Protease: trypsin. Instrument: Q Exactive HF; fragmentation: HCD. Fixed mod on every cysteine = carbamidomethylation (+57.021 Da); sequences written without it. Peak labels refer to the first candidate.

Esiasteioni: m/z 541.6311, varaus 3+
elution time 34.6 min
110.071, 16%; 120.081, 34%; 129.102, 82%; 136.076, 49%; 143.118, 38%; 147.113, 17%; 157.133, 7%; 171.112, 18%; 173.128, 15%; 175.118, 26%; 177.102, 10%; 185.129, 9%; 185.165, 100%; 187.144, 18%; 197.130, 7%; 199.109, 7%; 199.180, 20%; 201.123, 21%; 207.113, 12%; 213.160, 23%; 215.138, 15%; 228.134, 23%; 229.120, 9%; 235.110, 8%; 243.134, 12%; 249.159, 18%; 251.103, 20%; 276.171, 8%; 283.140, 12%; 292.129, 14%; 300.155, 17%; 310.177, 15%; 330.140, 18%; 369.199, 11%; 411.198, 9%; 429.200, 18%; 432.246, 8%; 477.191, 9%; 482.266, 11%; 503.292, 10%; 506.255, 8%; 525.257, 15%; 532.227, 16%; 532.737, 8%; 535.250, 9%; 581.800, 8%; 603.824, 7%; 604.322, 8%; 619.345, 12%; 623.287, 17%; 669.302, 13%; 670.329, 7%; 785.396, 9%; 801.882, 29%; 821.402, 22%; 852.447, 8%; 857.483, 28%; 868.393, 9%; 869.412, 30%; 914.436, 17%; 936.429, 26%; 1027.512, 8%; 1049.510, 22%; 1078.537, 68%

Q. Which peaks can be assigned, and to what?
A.
147.113,y_1+ +K
310.177,y_2+ +Y
482.266,y_4+ +TA
852.447,y_7+ +EIQ
1078.537,y_9+ +PE
603.824,y_10++ +K
213.160,b_2+ +VI
129.102,y_1-H2O+
185.165,a_2+
120.081,imm F
136.076,imm Y
604.322,y_10++ M+1

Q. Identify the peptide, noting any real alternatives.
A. VIGFKPEEIQTAYK (almost certain)
Apparently also in the isolation window: GLGAYIIDSDHLGHR, charge 3, m/z 541.95; its peaks: b_2+ 171.112, y_1+ 175.118, b_3+ 228.134, y_3+ 369.199, y_5+ 619.345, y_7+ 821.402, y_8+ 936.429, y_9+ 1049.510